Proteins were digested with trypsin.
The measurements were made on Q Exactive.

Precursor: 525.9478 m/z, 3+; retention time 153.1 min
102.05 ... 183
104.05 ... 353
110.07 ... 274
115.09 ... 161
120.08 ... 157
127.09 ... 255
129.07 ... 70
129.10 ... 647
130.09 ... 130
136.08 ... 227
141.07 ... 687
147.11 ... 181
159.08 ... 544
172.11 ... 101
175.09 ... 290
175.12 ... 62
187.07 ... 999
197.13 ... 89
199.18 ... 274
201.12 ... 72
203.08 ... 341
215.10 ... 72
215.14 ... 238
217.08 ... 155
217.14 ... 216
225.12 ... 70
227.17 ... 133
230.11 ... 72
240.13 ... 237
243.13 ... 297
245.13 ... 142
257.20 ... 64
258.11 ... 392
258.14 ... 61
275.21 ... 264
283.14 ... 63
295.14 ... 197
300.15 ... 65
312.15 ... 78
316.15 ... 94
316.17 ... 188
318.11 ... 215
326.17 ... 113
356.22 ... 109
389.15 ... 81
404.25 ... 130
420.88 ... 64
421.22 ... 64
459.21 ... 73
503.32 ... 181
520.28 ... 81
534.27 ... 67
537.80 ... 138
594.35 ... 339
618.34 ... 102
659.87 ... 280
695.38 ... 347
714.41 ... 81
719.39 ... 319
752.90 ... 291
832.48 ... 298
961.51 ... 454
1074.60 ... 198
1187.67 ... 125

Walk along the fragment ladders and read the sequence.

Precursor (3+) at m/z 525.9478: neutral mass 1574.822 Da.

y ladder as read from the C-terminus, with water plus a proton (19.018) as the base:
y1 147.11: +128.09 = K
y2 275.21: +128.10 = K
y3 404.25: +129.04 = E
y4 503.32: +99.07 = V
y5 618.34: +115.02 = D
y6 719.39: +101.05 = T
y7 832.48: +113.09 = L/I
y8 961.51: +129.03 = E
y9 1074.60: +113.09 = L/I
y10 1187.67: +113.07 = L/I
Mass difference, last y ion to MH+: 388.16 = an open gap

b series, read from the N-terminus, starting from a proton (1.007):
b? 187.07: +186.06 = maybe W, or A + D, or E + G; order not shown
b? 258.11: +71.04 = A
b? 389.15: +131.04 = M

That gives [186.06]AMLLELTDVEKK; these steps do not settle the rest. L stands for leucine or isoleucine, which have the same mass.

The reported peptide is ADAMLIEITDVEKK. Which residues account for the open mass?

AD weighs 186.064, for the gap of 186.06.
The whole peptide comes to 1574.823 Da, against 1574.822 measured.

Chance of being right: 0.99
Assignments:
imm. E 102.05
imm. M 104.05
y1-H2O 129.10
y1-NH3 130.09
y1 147.11
a2 159.08
AM-CO internal 175.09
b2 187.07
IT-H2O internal 197.13
LI-CO internal 199.18
AM internal 203.08
DV internal 215.10
IT internal 215.14
TD internal 217.08
ML-CO internal 217.14
IE-H2O internal 225.12
LI internal 227.17
a3 230.11
EK-H2O internal 240.13
IE internal 243.13
ML internal 245.13
y2-H2O 257.20
b3 258.11
EK internal 258.14
y2 275.21
TDV internal 316.15
AML internal 316.17
DAM internal 318.11
LIE internal 356.22
b4 389.15
y3 404.25
EITD internal 459.21
y4 503.32
precursor-NH3^3+ 520.28
y9^2+ 537.80
y10^2+ 594.35
y5 618.34
y11^2+ 659.87
y12^2+ 695.38
y6 719.39
y13^2+ 752.90
y7 832.48
y8 961.51
y9 1074.60
y10 1187.67